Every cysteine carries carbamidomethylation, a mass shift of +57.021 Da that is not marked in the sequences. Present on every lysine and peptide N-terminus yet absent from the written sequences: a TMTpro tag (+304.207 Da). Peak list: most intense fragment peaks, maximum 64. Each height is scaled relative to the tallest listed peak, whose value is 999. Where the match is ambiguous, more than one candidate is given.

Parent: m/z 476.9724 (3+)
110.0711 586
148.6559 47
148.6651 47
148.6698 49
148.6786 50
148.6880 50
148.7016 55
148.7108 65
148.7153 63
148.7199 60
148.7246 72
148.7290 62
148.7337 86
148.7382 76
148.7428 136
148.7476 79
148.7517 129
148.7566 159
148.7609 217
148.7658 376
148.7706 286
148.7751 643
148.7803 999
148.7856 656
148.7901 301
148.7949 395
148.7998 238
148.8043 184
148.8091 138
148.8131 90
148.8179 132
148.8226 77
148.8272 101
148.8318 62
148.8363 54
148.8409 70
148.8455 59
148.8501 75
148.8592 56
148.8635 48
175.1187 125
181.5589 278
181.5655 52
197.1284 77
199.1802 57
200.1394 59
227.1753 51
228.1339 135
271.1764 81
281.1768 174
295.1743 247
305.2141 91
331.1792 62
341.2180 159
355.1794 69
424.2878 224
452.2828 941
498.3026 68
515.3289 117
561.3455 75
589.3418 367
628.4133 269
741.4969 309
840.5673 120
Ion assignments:
- y1+ +R, 175.1187
- y4+ +NIL, 515.3289
- y5+ +L, 628.4133
- y6+ +L, 741.4969
- y7+ +V, 840.5673
- b1+ +F, 452.2828
- b2+ +H, 589.3418
- b2++, 295.1743
- y2-NH3+, 271.1764
- y4-NH3+, 498.3026
- a1+, 424.2878
- a2+, 561.3455
- internal LLN, 341.2180
- imm H, 110.0711
- whole tag, 305.2141
First choice: FHVLLNILR (0.99)
Mods: only the fixed ones
Formula: C62[13C]7H114N16[15N]2O14
Share of listed intensity explained: 33%
Bond coverage: 6 of 8
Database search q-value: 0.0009
Protein match: SKA complex subunit 1 (SKA1, Q96BD8)
Position in protein: 228-236
Taxon: Homo sapiens
Measured neutral mass: 1427.895 Da

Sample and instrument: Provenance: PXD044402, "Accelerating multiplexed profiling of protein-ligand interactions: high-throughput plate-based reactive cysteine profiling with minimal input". This one is from Homo sapiens. The sample: strain: HEK293T; material: cell lysate; extract: DBIA-labelled cysteine peptides, streptavidin enrichment. Proteolytic enzyme: trypsin. Acquired on Orbitrap Eclipse with HCD.